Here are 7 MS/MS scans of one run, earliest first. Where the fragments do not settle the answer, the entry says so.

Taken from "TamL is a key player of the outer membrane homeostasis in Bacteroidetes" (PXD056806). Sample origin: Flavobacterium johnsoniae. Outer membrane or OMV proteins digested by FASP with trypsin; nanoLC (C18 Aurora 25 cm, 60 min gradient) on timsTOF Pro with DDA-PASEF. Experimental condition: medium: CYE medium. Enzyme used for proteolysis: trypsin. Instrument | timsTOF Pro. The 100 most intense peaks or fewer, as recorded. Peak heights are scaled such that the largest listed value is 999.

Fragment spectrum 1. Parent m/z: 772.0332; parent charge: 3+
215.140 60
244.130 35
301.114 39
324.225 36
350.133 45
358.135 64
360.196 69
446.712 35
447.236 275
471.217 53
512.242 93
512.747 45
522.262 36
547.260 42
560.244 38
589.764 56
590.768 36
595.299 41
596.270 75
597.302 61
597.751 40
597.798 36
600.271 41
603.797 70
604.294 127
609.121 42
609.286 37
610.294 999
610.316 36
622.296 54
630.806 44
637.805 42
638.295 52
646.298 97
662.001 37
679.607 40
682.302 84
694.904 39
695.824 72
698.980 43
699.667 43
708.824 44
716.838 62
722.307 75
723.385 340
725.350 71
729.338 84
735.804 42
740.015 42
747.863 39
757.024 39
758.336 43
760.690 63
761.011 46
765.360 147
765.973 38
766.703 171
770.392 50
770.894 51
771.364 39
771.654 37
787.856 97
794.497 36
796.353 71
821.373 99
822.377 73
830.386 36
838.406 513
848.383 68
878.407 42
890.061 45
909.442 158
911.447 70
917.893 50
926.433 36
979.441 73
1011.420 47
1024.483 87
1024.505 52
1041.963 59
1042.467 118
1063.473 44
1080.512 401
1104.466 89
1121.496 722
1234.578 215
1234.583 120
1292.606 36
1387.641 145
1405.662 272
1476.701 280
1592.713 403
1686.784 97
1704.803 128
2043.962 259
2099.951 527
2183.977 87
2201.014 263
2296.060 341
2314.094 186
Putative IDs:
* LTGSYYHNANLGNAN[Deamidated]IYSANR | 0.99
Fragment assignments: 215.14 [b2] | 301.11 [int NAN[Deamidated]] | 358.14 [int GNAN[Deamidated]] | 360.20 [y3] | 446.71 [y8-NH3 2+] | 447.24 [y4] | 512.24 [y9 2+] | 512.75 [y9 2+ 13C] | 522.26 [b5] | 597.30 [y11 2+] | 609.29 [b11-NH3 2+] | 610.29 [y5] | 637.81 [b12-NH3 2+] | 646.30 [b12 2+] | 723.39 [y6] | 787.86 [b15-NH3 2+] | 796.35 [b15 2+] | 821.37 [y7-NH3] | 822.38 [y7-NH3 13C] | 838.41 [y7] | 909.44 [y8] | 1041.96 [y19-NH3 2+] | 1042.47 [y19-NH3 2+ 13C] | 1063.47 [y10-NH3] | 1080.51 [y10] | 1104.47 [b10-NH3] | 1121.50 [b10] | 1234.58 [b11] | 1387.64 [b13-H2O] | 1405.66 [b13] | 1476.70 [b14] | 1686.78 [b16-H2O] | 1704.80 [b16] | 2099.95 [y19] | 2183.98 [y20-NH3] | 2201.01 [y20] | 2314.09 [p]

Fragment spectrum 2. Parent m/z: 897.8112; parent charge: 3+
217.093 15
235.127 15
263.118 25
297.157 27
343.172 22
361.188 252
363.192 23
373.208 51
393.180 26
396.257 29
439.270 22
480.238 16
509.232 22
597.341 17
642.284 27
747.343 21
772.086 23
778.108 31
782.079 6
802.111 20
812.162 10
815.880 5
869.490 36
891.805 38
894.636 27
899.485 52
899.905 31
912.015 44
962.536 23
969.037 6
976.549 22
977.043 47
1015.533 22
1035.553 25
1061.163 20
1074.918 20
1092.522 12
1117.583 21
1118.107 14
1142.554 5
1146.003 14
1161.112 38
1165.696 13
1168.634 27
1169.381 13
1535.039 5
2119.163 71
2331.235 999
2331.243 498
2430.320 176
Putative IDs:
* NFVPDPAQSSVAAPAAQTKPAAAKPAVS | 0.60
Fragment assignments: 297.16 [int PAQ] | 343.17 [b3-H2O] | 361.19 [b3] | 373.21 [y4] | 439.27 [int PAAAK] | 597.34 [int PAAQTK] | 891.81 [p-H2O 3+] | 912.02 [y20 2+] | 1117.58 [y24 2+] | 1142.55 [b11] | 2119.16 [y23] | 2331.24 [y25] | 2430.32 [y26]

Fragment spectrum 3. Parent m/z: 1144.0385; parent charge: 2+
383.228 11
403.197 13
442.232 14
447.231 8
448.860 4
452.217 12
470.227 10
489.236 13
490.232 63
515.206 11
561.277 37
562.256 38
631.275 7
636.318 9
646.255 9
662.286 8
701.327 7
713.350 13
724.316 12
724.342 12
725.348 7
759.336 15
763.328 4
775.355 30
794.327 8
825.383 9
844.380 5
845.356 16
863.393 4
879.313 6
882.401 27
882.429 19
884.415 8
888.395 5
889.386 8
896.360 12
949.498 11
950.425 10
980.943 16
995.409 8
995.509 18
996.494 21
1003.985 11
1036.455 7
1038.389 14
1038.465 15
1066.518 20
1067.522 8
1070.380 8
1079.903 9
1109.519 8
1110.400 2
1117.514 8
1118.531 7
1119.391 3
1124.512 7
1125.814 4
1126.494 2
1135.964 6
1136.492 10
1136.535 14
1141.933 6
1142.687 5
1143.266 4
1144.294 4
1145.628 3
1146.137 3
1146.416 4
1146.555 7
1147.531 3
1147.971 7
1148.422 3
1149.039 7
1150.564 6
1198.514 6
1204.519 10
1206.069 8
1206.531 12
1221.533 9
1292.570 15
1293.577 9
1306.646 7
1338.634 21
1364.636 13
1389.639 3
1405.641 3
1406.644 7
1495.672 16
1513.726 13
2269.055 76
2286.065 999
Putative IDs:
* IFADDNVSSSNAALGTYASNNR | 0.90
Fragment assignments: 403.20 [y3] | 447.23 [b4] | 490.23 [y4] | 561.28 [y5] | 562.26 [b5] | 713.35 [y14 2+] | 724.34 [y6] | 725.35 [y6 13C] | 775.36 [b7] | 825.38 [y7] | 844.38 [b8-H2O] | 845.36 [b8-NH3] | 863.39 [y17 2+] | 882.40 [y8] | 995.51 [y9] | 1036.46 [b10] | 1066.52 [y10] | 1067.52 [y10 13C] | 1204.52 [b12-NH3] | 1221.53 [b12] | 1292.57 [b13] | 1293.58 [b13 13C] | 1338.63 [y13] | 1405.64 [b14] | 1495.67 [y15-NH3]

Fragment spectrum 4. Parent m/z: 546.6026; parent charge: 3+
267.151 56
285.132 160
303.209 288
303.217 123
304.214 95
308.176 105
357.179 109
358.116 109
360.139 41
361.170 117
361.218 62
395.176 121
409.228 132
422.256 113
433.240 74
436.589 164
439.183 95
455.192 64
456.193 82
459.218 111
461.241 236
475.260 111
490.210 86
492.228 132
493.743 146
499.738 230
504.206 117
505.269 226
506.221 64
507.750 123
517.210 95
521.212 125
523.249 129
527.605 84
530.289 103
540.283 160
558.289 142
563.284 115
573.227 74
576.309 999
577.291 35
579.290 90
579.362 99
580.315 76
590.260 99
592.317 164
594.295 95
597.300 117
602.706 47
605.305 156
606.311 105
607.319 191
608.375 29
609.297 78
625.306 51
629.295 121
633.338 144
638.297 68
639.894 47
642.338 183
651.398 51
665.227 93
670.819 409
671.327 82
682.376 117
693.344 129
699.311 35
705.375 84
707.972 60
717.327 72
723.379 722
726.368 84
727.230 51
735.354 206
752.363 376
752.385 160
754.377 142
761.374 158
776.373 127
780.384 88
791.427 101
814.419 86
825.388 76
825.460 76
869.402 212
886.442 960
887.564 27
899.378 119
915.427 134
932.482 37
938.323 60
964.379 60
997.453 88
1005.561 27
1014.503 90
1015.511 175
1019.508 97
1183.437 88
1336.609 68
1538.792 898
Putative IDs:
* PSIYYQYFASDKR | 0.99
Fragment assignments: 303.22 [y2] | 455.19 [int YYQ] | 461.24 [b4] | 505.27 [y4] | 507.75 [y8 2+] | 576.31 [y5] | 670.82 [y10 2+] | 705.38 [y6-H2O] | 723.38 [y6] | 752.36 [b6] | 886.44 [y7] | 915.43 [b7] | 1014.50 [y8]

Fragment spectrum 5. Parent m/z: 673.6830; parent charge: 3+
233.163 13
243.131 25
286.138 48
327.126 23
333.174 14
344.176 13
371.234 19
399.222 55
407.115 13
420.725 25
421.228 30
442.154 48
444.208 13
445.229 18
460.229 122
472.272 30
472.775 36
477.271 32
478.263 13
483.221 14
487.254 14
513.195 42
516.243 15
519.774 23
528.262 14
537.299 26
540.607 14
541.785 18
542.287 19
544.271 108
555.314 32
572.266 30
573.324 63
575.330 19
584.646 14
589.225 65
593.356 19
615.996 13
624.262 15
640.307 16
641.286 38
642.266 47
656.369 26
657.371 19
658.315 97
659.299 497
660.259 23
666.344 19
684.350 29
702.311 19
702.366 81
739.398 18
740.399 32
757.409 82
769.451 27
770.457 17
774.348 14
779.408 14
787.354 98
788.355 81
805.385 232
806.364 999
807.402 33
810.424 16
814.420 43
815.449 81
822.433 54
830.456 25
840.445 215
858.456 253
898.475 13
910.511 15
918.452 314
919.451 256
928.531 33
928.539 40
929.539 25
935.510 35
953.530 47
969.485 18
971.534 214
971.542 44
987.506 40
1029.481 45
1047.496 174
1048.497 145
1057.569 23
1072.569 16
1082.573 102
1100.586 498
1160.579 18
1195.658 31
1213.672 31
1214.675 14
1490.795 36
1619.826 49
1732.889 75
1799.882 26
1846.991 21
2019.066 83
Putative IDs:
* GDIIKETTLEIFN[Ammonia-loss]TQDAK | 0.60
* GDIIKETTLEIFNTQ[Ammonia-loss]DAK | 0.10
The doubt is over which residue is modified.
Fragment assignments, taking the likeliest candidate: 286.14 [b3] | 333.17 [y3] | 399.22 [b4] | 420.73 [b8-H2O 2+] | 442.15 [int N[Ammonia-loss]TQD] | 444.21 [y4-NH3] | 445.23 [int ETTL] | 460.23 [y8 2+] | 477.27 [b9-H2O 2+] | 516.24 [y9-NH3 2+] | 541.79 [b10-H2O 2+] | 542.29 [b10-NH3 2+] | 544.27 [y5-H2O] | 641.29 [y6-H2O] | 642.27 [y6-NH3] | 656.37 [b6] | 657.37 [b6 13C] | 659.30 [y6] | 739.40 [b7-H2O] | 757.41 [b7] | 806.36 [y7] | 830.46 [a8] | 840.45 [b8-H2O] | 858.46 [b8] | 953.53 [b9-H2O] | 971.54 [b9] | 1082.57 [b10-H2O] | 1100.59 [b10] | 1195.66 [b11-H2O] | 1213.67 [b11] | 1214.68 [b11 13C] | 1846.99 [y16]

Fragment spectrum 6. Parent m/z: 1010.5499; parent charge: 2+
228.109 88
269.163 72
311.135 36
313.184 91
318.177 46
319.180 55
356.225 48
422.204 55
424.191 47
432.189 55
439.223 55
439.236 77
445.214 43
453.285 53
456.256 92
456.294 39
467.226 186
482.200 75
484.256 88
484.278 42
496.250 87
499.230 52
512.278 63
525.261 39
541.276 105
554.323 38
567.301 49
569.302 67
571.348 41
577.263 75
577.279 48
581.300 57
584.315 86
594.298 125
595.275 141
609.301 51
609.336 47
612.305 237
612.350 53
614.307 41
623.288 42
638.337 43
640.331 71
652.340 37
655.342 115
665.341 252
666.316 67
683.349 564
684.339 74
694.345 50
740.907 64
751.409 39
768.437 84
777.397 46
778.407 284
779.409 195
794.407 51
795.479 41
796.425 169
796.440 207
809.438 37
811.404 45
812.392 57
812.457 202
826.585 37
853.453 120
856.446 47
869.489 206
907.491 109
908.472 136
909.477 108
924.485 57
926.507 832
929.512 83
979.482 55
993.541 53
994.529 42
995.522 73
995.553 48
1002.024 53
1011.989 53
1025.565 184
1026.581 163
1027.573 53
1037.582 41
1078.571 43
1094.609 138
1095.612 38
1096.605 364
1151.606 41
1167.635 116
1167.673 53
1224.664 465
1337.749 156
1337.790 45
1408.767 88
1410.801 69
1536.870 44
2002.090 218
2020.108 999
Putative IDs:
* GGNAALGAAIGAAVGGGT[Dehydrated]GALIGNK | 0.80
Fragment assignments: 313.18 [int AALG] | 318.18 [y3] | 456.26 [a6] | 467.23 [b6-NH3] | 484.26 [b6] | 541.28 [b7] | 584.32 [y14 2+] | 594.30 [b8-H2O] | 595.28 [b8-NH3] | 612.31 [b8] | 665.34 [b9-H2O] | 666.32 [b9-NH3] | 683.35 [b9] | 768.44 [a10] | 778.41 [b10-H2O] | 779.41 [b10-H2O 13C] | 796.43 [b10] | 812.46 [y9] | 853.45 [b11] | 869.49 [y10] | 924.49 [b12] | 926.51 [y11] | 995.52 [b13] | 1002.02 [p-NH3 2+] | 1025.57 [y12] | 1094.61 [b14] | 1095.61 [b14 13C] | 1096.61 [y13] | 1151.61 [b15] | 1167.64 [y14] | 1224.66 [y15] | 1337.75 [y16] | 1408.77 [y17] | 1536.87 [y19]

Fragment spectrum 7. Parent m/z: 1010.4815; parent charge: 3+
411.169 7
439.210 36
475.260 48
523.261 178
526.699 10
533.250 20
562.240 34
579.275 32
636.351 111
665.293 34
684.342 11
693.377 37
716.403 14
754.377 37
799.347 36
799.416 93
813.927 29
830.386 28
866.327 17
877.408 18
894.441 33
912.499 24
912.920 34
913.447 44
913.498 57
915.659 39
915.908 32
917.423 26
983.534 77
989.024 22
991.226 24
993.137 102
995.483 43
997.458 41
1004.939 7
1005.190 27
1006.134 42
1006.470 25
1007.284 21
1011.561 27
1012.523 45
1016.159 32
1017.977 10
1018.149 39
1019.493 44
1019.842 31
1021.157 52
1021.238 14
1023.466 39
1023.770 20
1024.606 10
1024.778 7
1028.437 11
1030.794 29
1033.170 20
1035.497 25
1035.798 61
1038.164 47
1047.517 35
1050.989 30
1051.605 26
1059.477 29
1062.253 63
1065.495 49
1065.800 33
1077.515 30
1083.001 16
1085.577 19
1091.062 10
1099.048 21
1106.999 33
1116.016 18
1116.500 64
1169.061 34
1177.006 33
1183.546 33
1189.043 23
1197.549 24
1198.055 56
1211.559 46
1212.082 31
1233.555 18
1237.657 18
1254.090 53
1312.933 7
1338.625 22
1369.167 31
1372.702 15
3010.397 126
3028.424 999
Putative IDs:
* YESNINRPAFSDSYWN[Deamidated]TALYLGAGYR | 0.65
Fragment assignments: 439.21 [b7 2+] | 523.26 [y5] | 636.35 [y6] | 684.34 [y12-H2O 2+] | 799.42 [y7] | 877.41 [b7] | 912.50 [y8] | 915.91 [b15 2+] | 983.53 [y9] | 1019.49 [y18-H2O 2+] | 1059.48 [b18 2+] | 1107.00 [b19-H2O 2+] | 1116.02 [b19 2+] | 1189.04 [b20-NH3 2+] | 1197.55 [b20 2+] | 1198.06 [b20 2+ 13C] | 1212.08 [y21 2+] | 1254.09 [b21 2+] | 1369.17 [y24 2+]